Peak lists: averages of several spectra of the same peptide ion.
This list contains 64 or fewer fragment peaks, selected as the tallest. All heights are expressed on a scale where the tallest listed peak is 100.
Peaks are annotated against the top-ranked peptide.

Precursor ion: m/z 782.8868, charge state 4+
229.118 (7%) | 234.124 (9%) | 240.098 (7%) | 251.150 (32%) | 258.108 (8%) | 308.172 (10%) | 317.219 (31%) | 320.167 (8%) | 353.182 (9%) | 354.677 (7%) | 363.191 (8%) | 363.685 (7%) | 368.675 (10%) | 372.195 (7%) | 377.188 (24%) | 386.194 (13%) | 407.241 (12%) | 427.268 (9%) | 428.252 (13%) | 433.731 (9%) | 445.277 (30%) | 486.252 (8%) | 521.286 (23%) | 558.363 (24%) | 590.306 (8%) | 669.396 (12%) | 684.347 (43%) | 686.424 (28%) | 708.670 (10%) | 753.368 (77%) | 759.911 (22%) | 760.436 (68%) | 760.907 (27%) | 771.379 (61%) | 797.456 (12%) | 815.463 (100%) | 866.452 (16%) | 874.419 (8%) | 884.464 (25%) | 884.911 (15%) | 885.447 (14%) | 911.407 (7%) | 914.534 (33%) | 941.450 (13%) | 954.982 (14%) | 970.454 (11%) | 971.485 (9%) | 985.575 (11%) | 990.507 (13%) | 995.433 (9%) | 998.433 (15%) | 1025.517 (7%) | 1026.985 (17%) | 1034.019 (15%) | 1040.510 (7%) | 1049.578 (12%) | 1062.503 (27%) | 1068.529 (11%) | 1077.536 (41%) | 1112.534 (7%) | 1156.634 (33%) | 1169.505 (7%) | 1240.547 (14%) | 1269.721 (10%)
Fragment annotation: 229.118 -> int. VE | 240.098 -> int. EQ-H2O | 251.150 -> b2 | 258.108 -> int. EQ | 308.172 -> b3 | 317.219 -> y3 | 377.188 -> b7-H2O++ | 386.194 -> b7++ | 407.241 -> b4 | 427.268 -> y4-H2O | 428.252 -> y4-NH3 | 433.731 -> b8-H2O++ | 445.277 -> y4 | 486.252 -> b9++ | 521.286 -> b5 | 558.363 -> y5 | 669.396 -> y6-NH3 | 684.347 -> b6 | 686.424 -> y6 | 753.368 -> b7-H2O | 771.379 -> b7 | 797.456 -> y7-H2O | 815.463 -> y7 | 866.452 -> b8-H2O | 884.464 -> b8 | 914.534 -> y8 | 985.575 -> y9 | 1040.510 -> b10-H2O | 1112.534 -> b11-NH3 | 1156.634 -> y11 | 1269.721 -> y12
ID: IHGVNYSISSACATSAHC[Carbamidomethyl]IGNAVEQIQLGK, 99%
Molecular formula: C132H214N40O44S2 | Bond coverage: 17 of 29 | Protein: 3-oxoacyl-[acyl-carrier-protein] synthase 1 (fabB, P0A953) | Position in protein: 152-181 | Species: Escherichia coli

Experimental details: Source species: Escherichia coli. MS2 fragmentation method: HCD.